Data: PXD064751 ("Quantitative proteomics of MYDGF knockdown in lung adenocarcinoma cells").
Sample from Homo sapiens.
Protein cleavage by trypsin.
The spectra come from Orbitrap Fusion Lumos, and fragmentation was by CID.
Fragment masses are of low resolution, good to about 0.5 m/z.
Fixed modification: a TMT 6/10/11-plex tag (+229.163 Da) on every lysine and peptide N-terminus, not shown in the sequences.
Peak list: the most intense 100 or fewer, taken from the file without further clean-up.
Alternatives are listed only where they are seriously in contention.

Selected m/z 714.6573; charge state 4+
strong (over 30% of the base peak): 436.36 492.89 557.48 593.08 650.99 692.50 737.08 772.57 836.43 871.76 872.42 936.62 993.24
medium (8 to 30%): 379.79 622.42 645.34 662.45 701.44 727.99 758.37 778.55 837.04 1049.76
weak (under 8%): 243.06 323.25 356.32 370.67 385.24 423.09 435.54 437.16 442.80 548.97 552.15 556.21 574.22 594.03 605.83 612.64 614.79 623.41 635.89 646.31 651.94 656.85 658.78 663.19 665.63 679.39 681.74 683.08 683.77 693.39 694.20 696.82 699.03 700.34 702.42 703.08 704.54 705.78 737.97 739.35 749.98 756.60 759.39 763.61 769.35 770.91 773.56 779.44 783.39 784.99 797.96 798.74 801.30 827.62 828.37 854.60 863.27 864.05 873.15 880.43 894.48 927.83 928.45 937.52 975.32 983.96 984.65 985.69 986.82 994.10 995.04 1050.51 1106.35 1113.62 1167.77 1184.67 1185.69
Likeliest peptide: ATTAALLLEAQAATGFLVDPVRNQR
P(correct): 99%
Monoisotopic mass: 2854.5868 Da | Precursor mass error: +4.7 ppm | Matched intensity: 70% | Backbone bonds with an ion: 14 of 24 | Species: Homo sapiens | Observed mass: 2854.600 Da | Residues the ladder does not order: A1-A4, L17-V18, D19-R25
Assigned peaks: 442.80 y(7)++, 622.42 y(10)++, 650.99 y(11)++, 701.44 y(12)++, 737.08 y(13)++, 772.57 y(14)++, 836.43 y(15)++, 872.42 y(16)++, 936.62 y(17)++, 993.24 y(18)++, 662.45 y(18)+++, 1049.76 y(19)++, 574.22 b(4), 645.34 b(5), 758.37 b(6), 379.79 b(6)++, 436.36 b(7)++, 984.65 b(8), 557.48 b(9)++, 692.50 b(12)++, 778.55 b(14)++, 880.43 b(16)++, 986.82 b(18)++, 797.96 b(15)-H2O++, 727.99 b(13)++ or y(13)-H2O++, 646.31 b(5) isotope, 759.39 b(6) isotope, 985.69 b(8) isotope